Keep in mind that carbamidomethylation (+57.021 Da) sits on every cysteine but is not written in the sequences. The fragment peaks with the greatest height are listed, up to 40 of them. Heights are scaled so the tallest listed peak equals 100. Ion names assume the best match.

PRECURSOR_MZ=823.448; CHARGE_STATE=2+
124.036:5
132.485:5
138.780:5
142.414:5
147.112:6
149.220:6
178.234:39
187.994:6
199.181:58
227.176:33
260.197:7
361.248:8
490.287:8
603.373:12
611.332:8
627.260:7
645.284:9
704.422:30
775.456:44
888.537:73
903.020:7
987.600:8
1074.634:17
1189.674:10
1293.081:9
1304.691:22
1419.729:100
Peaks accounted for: 147.112 [y1], 199.181 [a2], 227.176 [b2], 260.197 [y2], 361.248 [y3], 490.287 [y4], 603.373 [y5], 704.422 [y6], 775.456 [y7], 888.537 [y8], 987.600 [y9], 1074.634 [y10], 1189.674 [y11], 1304.691 [y12], 1419.729 [y13]
Possible identities: {"ILDDDSVIATLETLK": "99%"}
Modifications: none
Theoretical neutral mass: 1644.8822 Da
Bonds covered: 13 of 14
Precursor neutral mass: 1644.881 Da
Order not fixed by the main ion series: none

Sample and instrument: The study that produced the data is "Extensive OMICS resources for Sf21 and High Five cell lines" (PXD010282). Species in the dataset: Spodoptera frugiperda and Trichoplusia ni. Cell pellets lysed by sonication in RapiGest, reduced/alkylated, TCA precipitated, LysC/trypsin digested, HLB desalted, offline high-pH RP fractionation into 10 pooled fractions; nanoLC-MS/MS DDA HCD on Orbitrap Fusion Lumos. Recorded for this sample: strain: High Five; material: cells; extract: tryptic peptides, high pH reversed-phase prefractionated; method: MaxQuant Andromeda peak list, HCD FTMS. Digested with trypsin. Charge deconvolution was applied to those fragments whose charge was readable.